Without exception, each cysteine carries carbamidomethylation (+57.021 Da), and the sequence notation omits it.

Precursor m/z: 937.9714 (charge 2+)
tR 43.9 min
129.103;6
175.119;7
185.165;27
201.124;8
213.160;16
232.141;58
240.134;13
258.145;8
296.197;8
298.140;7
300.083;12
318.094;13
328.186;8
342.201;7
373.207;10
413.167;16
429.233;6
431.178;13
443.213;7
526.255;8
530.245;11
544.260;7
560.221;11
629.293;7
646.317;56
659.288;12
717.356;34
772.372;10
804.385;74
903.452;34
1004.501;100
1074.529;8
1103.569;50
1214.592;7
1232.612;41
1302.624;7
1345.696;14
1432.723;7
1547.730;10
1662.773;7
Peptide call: LVDDSLEVTVSAPTTDGR - 99%
Chemical formula: C78H131N21O32
Monoisotopic mass: 1873.9269 Da
Backbone bonds with an ion: 13 of 17
Neutral mass: 1873.928 Da
Order taken from the database: L1-V2, P13-D16
Labelled peaks: 175.12 y1; 185.17 a2; 201.12 internal SL; 213.16 b2; 232.14 y2; 240.13 internal VSA-H2O; 258.15 internal VSA; 300.08 internal DDS-H2O; 318.09 internal DDS; 328.19 b3; 342.20 internal LEV; 429.23 internal SLEV; 431.18 internal DDSL; 443.21 b4; 530.25 b5; 629.29 y6-NH3; 646.32 y6; 717.36 y7; 772.37 b7; 804.39 y8; 903.45 y9; 1004.50 y10; 1103.57 y11; 1214.59 y12-H2O; 1232.61 y12; 1345.70 y13; 1432.72 y14; 1662.77 y16

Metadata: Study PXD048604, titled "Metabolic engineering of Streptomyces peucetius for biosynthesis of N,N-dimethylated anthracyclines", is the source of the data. Taxonomy: Streptomyces peucetius subsp. caesius. Protease: trypsin. Run on Q Exactive HF, fragmented with HCD.